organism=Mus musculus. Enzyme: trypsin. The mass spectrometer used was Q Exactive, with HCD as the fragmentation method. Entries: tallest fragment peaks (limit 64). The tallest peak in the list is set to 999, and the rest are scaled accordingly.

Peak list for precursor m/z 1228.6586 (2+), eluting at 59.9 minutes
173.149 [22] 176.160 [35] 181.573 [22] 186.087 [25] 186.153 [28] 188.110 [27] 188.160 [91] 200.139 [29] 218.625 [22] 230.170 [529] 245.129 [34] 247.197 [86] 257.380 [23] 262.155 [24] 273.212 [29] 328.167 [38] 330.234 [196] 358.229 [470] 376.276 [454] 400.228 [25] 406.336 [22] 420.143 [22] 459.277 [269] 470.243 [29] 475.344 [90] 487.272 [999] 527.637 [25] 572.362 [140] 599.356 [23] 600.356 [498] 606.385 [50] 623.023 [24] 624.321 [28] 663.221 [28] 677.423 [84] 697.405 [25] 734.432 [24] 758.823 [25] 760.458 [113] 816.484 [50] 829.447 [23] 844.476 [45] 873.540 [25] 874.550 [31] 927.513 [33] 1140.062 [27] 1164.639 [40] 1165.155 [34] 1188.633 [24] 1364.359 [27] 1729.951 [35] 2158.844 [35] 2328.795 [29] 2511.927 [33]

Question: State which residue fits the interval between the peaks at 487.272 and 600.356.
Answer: The peaks are 113.084 apart, matching leucine or isoleucine (L/I) with residue mass 113.084.

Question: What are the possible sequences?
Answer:
  (+229.16)-QELPFM(+15.99)ATENIIM(+15.99)AMVK(+229.16) - very high

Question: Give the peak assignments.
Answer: tag ion at 230.170 | internal PF at 245.129 | a1 at 330.234 | b1 at 358.229 | y1 at 376.276 | a2 at 459.277 | b2-NH3 at 470.243 | y2 at 475.344 | b2 at 487.272 | a3 at 572.362 | b3 at 600.356 | y3 at 606.385 | y4 at 677.423 | b4 at 697.405 | y5-CH4SO at 760.458 | a5 at 816.484 | b5 at 844.476 | y6-CH4SO at 873.540 | b6-CH4SO at 927.513

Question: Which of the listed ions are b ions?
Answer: b1, b2, b3, b4 and b5.